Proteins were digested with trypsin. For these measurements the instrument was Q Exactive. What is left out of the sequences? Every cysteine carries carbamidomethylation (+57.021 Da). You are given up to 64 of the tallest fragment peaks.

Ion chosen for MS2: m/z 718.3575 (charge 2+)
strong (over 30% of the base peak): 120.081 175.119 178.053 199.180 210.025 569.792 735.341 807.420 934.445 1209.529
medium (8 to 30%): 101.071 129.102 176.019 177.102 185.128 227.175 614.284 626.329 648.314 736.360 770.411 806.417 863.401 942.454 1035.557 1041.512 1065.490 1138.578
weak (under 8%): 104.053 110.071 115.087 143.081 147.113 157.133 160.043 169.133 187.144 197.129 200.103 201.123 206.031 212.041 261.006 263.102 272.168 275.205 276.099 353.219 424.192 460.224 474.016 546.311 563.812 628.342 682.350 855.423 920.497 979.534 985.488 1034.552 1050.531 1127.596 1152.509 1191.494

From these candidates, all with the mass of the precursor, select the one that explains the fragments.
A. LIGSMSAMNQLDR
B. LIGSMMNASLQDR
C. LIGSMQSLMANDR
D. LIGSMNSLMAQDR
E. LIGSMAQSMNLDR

E (LIGSMAQSMNLDR).

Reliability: 0.99
Fragment ions:
mz,ion
101.071,Q immonium
104.053,M immonium
175.119,y1+
199.180,a2+
227.175,b2+
276.099,int. GSM
353.219,b4-H2O+
648.314,y5+
735.341,y6+
863.401,y7+
934.445,y8+
1065.490,y9+
1152.509,y10+
1209.529,y11+